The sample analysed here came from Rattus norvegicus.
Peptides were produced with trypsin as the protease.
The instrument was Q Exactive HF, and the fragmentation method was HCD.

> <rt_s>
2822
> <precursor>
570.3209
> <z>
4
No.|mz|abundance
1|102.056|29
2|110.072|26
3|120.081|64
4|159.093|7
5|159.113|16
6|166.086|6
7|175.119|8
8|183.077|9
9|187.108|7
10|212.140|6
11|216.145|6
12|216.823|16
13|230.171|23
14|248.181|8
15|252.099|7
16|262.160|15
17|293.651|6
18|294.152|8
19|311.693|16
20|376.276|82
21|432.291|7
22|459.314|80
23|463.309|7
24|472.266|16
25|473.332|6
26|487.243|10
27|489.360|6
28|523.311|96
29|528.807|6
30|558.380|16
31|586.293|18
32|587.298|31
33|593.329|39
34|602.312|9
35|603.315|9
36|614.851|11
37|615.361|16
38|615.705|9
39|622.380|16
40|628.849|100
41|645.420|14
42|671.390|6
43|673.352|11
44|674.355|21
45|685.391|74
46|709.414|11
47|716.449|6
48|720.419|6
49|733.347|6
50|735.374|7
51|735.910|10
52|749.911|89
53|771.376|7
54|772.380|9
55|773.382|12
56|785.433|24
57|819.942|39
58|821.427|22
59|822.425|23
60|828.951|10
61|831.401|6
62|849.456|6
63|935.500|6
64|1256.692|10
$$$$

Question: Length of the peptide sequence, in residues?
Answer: Its length is 16 residues.

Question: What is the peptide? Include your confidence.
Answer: (+229.16)-TIRPMDIEAIEASVM(+15.99)K(+229.16) (firm, 99%)

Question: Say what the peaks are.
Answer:
* 102.056 = immonium E
* 159.113 = internal SV-CO
* 187.108 = internal SV
* 230.171 = whole tag
* 262.160 = y2^2
* 311.693 = y3^2
* 376.276 = y1
* 459.314 = y2-CH4SO
* 472.266 = b6^2
* 523.311 = y2
* 528.807 = b7^2
* 558.380 = y3-CH4SO
* 593.329 = b8^2
* 603.315 = y9-NH3^2
* 622.380 = y3
* 628.849 = b9^2
* 645.420 = y4-CH4SO
* 685.391 = b10^2
* 709.414 = y4
* 716.449 = y5-CH4SO
* 749.911 = b11^2
* 785.433 = b12^2
* 819.942 = b13-H2O^2
* 828.951 = b13^2
* 1256.692 = b9